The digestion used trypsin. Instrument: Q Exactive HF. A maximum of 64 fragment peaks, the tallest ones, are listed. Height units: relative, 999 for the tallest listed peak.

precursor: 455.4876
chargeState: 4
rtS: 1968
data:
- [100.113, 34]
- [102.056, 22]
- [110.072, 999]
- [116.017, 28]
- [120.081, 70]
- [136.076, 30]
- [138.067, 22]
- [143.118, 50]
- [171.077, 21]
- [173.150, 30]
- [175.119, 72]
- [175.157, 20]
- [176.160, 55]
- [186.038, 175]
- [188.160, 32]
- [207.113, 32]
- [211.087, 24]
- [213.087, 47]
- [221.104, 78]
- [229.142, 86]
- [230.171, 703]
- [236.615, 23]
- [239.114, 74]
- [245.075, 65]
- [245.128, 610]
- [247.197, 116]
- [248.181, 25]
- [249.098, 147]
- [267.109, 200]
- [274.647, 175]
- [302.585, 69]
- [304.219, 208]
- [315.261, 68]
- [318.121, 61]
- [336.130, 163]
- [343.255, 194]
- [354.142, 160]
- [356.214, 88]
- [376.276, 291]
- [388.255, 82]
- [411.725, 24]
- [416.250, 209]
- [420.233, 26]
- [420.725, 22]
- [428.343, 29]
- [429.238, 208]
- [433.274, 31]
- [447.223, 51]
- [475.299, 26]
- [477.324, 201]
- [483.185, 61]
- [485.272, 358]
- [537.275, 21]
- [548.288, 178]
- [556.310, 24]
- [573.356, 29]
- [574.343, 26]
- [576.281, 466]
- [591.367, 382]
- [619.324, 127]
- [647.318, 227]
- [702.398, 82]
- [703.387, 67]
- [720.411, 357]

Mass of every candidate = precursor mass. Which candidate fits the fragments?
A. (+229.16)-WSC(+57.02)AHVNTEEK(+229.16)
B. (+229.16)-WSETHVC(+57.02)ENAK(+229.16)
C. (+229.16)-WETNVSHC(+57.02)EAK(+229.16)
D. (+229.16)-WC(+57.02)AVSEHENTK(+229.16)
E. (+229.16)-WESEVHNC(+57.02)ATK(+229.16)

D ((+229.16)-WC(+57.02)AVSEHENTK(+229.16)). Ion matches (b and y): 2 for A, 2 for B, 2 for C, 9 for D and 4 for E.

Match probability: 0.99
Interpreted peaks:
imm E	102.056
imm H	110.072
cleaved tag	230.171
EH-28 internal	239.114
EH-18 internal	249.098
EH internal	267.109
SEH-18 internal	336.130
SEH internal	354.142
y1	376.276
a1	388.255
b1	416.250
y5-18(2+)	420.233
y5-17(2+)	420.725
y5(2+)	429.238
y2	477.324
SEHE internal	483.185
y7(2+)	537.275
a2	548.288
y3-18	573.356
y3-17	574.343
b2	576.281
y3	591.367
a3	619.324
b3	647.318
y4-18	702.398
y4-17	703.387
y4	720.411